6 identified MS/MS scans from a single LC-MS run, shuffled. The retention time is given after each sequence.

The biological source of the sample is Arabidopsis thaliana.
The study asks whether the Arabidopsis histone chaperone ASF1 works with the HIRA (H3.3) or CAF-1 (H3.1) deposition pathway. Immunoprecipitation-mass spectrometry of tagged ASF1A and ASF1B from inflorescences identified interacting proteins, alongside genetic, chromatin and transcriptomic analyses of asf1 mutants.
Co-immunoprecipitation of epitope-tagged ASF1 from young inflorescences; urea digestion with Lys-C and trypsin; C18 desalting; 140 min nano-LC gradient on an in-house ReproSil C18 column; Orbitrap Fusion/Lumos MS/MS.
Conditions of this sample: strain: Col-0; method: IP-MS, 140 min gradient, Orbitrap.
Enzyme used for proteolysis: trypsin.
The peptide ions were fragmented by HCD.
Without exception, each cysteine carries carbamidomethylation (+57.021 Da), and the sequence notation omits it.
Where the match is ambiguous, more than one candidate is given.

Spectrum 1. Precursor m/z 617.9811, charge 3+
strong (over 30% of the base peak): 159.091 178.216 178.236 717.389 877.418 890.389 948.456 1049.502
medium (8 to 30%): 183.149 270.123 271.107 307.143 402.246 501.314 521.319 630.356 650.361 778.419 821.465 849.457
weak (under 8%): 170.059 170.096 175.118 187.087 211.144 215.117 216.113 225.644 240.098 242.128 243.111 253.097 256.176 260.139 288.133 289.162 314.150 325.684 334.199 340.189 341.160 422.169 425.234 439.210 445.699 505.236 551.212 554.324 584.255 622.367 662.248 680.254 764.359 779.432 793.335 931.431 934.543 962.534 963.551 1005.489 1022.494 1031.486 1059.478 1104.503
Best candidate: RVPPAEQALPIEEDCK
Probability correct: 0.99
Not ruled out: none found
Explained peaks: 225.644: b4++, 256.176: b2, 307.143: y2, 325.684: b6++, 340.189: int(PIE), 422.169: y3, 425.234: b8++, 445.699: y7++, 521.319: b5, 551.212: y4, 584.255: int(PIEED), 622.367: a6, 650.361: b6, 662.248: y5-H2O, 680.254: y5, 778.419: b7, 793.335: y6, 821.465: a8, 849.457: b8, 890.389: y7, 934.543: a9, 962.534: b9
Elution time: 51.3 minutes

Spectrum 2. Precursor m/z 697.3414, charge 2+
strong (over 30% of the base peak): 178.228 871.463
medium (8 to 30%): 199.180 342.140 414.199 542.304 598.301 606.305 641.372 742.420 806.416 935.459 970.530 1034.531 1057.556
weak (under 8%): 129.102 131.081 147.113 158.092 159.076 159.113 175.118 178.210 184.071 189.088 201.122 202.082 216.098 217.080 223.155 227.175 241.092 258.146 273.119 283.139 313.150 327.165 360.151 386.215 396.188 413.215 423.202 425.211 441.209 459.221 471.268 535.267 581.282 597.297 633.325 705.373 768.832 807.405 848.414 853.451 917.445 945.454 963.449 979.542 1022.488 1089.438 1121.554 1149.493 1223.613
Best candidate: TGNSVETVANVM[Oxidation]R
Probability correct: 0.99
Not ruled out: none found
Explained peaks: 131.081: a2, 158.092: y1-NH3, 159.076: b2, 175.118: y1, 273.119: b3, 342.140: b4-H2O, 360.151: b4, 441.209: b5-H2O, 459.221: b5, 471.268: y4-CH4SO, 535.267: y4, 542.304: y5-CH4SO, 606.305: y5, 641.372: y6-CH4SO, 705.373: y6, 742.420: y7-CH4SO, 806.416: y7, 871.463: y8-CH4SO, 917.445: y8-H2O, 935.459: y8, 970.530: y9-CH4SO, 1034.531: y9, 1057.556: y10-CH4SO, 1121.554: y10
Elution time: 33.3 minutes

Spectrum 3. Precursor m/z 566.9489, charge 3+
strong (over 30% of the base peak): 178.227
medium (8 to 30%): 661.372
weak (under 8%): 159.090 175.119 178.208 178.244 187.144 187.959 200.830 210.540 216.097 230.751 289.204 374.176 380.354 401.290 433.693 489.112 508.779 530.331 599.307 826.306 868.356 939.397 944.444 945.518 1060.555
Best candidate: IDCIHN[Deamidated]NAVMELLR
Probability correct: 0.90
Not ruled out: IDCIHNN[Deamidated]AVMELLR (0.10)
The fragments leave the site open.
Explained peaks (first sequence): 175.119: y1, 374.176: int(MEL), 401.290: y3, 530.331: y4, 599.307: y10++, 661.372: y5, 868.356: b7, 939.397: b8, 945.518: y8, 1060.555: y9
Elution time: 100.5 minutes

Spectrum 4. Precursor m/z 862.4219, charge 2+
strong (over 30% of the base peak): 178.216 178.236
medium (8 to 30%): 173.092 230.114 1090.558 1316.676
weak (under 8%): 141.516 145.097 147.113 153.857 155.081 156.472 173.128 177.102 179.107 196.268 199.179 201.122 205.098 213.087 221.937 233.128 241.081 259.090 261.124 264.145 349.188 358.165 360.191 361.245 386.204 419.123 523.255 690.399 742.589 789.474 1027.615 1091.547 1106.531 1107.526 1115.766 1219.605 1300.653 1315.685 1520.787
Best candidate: TAGFQEGDEVSLETLK
Probability correct: 0.99
Not ruled out: none found
Explained peaks: 145.097: a2, 147.113: y1, 155.081: b2-H2O, 173.092: b2, 230.114: b3, 361.245: y3, 690.399: y6, 789.474: y7, 1090.558: y10, 1219.605: y11
Elution time: 81.1 minutes

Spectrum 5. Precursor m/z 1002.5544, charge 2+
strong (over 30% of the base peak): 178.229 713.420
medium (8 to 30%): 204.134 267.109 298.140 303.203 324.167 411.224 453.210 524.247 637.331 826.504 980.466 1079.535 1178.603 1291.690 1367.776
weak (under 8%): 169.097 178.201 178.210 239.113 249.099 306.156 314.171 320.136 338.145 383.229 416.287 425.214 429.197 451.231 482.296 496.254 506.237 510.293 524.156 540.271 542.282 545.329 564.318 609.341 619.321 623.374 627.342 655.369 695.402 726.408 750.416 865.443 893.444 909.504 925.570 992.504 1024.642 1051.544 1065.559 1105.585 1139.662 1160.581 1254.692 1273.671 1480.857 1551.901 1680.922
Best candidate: SVHEAILDDVVLPAEIVGK
Probability correct: 0.99
Not ruled out: none found
Explained peaks: 169.097: b2-H2O, 204.134: y2, 239.113: int(HE-CO), 249.099: int(HE-H2O), 267.109: int(HE), 298.140: int(PAE), 303.203: y3, 306.156: b3-H2O, 314.171: int(EAI), 320.136: int(HEA-H2O), 324.167: b3, 338.145: int(HEA), 411.224: int(LPAE), 416.287: y4, 425.214: a4, 429.197: int(DDVV), 451.231: int(HEAI), 453.210: b4, 496.254: a5, 506.237: b5-H2O, 510.293: int(PAEIV), 524.247: b5, 540.271: b10++, 545.329: y5, 619.321: b6-H2O, 637.331: b6, 695.402: y7-H2O, 713.420: y7, 750.416: b7, 826.504: y8, 865.443: b8, 909.504: y17++, 925.570: y9, 980.466: b9, 1024.642: y10, 1051.544: a10, 1079.535: b10, 1139.662: y11, 1178.603: b11, 1254.692: y12, 1273.671: b12-H2O, 1291.690: b12, 1367.776: y13, 1480.857: y14, 1551.901: y15
Elution time: 115.0 minutes

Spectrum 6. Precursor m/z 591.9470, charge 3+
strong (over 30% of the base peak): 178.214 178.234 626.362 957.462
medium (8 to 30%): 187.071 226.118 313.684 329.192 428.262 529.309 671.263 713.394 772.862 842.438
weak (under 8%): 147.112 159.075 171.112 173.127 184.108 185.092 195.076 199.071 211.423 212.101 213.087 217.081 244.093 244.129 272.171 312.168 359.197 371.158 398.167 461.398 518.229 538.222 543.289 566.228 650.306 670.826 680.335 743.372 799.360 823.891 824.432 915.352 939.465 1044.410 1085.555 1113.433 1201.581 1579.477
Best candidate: QTGEGTDKN[Deamidated]ESPTVGPR
Probability correct: 0.99
Not ruled out: none found
Explained peaks: 159.075: int(TG), 185.092: int(SP), 187.071: int(GE), 199.071: int(TD-H2O), 212.101: b2-H2O, 213.087: b2-NH3, 217.081: int(TD), 244.093: int(GEG), 244.129: int(DK), 272.171: y2, 312.168: y3-NH3, 313.684: y6++, 329.192: y3, 398.167: b4-H2O, 428.262: y4, 529.309: y5, 566.228: b11-NH3++, 626.362: y6, 670.826: y13-H2O++, 671.263: b7-H2O, 713.394: y7, 772.862: y15++, 799.360: b8-H2O, 824.432: y8-H2O, 842.438: y8, 957.462: y9, 1044.410: b10-NH3, 1085.555: y10
Elution time: 14.8 minutes